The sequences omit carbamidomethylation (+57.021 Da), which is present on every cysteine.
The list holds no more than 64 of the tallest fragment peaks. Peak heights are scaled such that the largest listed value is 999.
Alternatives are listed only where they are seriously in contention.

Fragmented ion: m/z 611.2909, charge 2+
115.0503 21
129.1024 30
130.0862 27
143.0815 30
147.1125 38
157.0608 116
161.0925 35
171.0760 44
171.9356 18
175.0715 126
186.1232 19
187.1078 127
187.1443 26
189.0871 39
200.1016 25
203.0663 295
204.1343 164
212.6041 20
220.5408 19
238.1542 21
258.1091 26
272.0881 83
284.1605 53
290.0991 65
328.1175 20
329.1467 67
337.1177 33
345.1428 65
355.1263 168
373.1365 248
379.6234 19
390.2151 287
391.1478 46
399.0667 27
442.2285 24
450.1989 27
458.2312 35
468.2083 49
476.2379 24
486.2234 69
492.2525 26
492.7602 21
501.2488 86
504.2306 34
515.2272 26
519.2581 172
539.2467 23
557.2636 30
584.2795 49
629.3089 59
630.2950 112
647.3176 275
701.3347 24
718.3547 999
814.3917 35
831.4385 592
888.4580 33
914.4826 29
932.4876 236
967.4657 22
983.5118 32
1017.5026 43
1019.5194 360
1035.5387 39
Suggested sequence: SDSTLAQEWGK
How sure: 0.99
Modified residues: none; Chemical formula: C52H80N14O20; Theoretical neutral mass: 1220.5673 Da; Mass error: -0.1 ppm; Matched intensity: 82%; Cleavages seen: 9 of 10; Source protein: Uncharacterized protein (FEAC_19770, A0A0D8FVH6); Position in protein: 181-191; Taxon: Ferrimicrobium acidiphilum; Measured neutral mass: 1220.567 Da; Residues whose order the peaks leave open: S1-D2
Annotation:
ion	m/z
y1-H2O	129.1024
y1-NH3	130.0862
y1	147.1125
internal-ST-CO	161.0925
internal-ST-H2O	171.0760
a2	175.0715
y2-H2O	186.1232
y2-NH3	187.1078
internal-ST	189.0871
internal-AQ	200.1016
b2	203.0663
y2	204.1343
internal-QE	258.1091
b3-H2O	272.0881
b3	290.0991
internal-AQE	329.1467
b4-H2O	373.1365
y3	390.2151
b4	391.1478
internal-LAQE	442.2285
y8-NH3(2+)	458.2312
a5	476.2379
b5-H2O	486.2234
y4-H2O	501.2488
b5	504.2306
internal-AQEW	515.2272
y4	519.2581
b6-H2O	557.2636
y5-H2O	629.3089
y5-NH3	630.2950
y5	647.3176
y6-NH3	701.3347
y6	718.3547
y7	831.4385
y8-H2O	914.4826
y8	932.4876
y9	1019.5194

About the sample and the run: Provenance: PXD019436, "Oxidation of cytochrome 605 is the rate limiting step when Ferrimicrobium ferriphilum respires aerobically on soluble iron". Taxonomy: Ferrimicrobium acidiphilum DSM 19497. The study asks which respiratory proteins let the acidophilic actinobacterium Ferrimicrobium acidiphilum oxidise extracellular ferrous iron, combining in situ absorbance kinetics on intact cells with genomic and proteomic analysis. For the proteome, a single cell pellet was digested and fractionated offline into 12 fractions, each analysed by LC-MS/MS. Recorded for this sample: strain: DSM 19497; material: cells. The digestion used trypsin. Setup: Orbitrap Fusion, HCD.